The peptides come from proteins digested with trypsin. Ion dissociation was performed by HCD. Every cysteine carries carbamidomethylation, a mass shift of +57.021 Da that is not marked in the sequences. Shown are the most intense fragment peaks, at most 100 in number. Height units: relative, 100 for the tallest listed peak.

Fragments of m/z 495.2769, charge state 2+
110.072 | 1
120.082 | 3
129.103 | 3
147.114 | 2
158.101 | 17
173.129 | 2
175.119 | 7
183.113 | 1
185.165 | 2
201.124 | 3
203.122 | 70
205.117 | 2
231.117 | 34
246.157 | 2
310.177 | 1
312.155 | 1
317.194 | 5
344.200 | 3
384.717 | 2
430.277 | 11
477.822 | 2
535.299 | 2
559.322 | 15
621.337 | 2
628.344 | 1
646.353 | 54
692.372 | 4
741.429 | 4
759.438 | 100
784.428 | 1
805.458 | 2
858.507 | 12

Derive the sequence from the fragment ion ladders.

The precursor at m/z 495.2769 with charge 2+ has a neutral mass of 988.539 Da.

y series from the C-terminal end, starting value H2O + H+ (19.018):
y1 175.119: +156.101 = R
y2 246.157: +71.038 = A
y3 317.194: +71.037 = A
y4 430.277: +113.083 = L/I
y5 559.322: +129.045 = E
y6 646.353: +87.031 = S
y7 759.438: +113.085 = L/I
y8 858.507: +99.069 = V
From the final y ion to the full peptide (MH+): 131.04 = M

Take a proton (1.007) as the start and read the b series from the N-terminus:
b2 231.117: +230.110 = tentatively E + T, or M + V, order unknown
b3 344.200: +113.083 = L/I

With a calculated mass of 988.538 Da, MVLSELAAR is the matched peptide. Telling L from I takes more than these masses.

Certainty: high
Identified fragments: [(173.129, "internal-LS-CO"), (175.119, "y1"), (183.113, "internal-LS-H2O"), (201.124, "internal-LS"), (203.122, "a2"), (231.117, "b2"), (246.157, "y2"), (317.194, "y3"), (344.200, "b3"), (430.277, "y4"), (559.322, "y5"), (628.344, "y6-H2O"), (646.353, "y6"), (741.429, "y7-H2O"), (759.438, "y7"), (858.507, "y8")]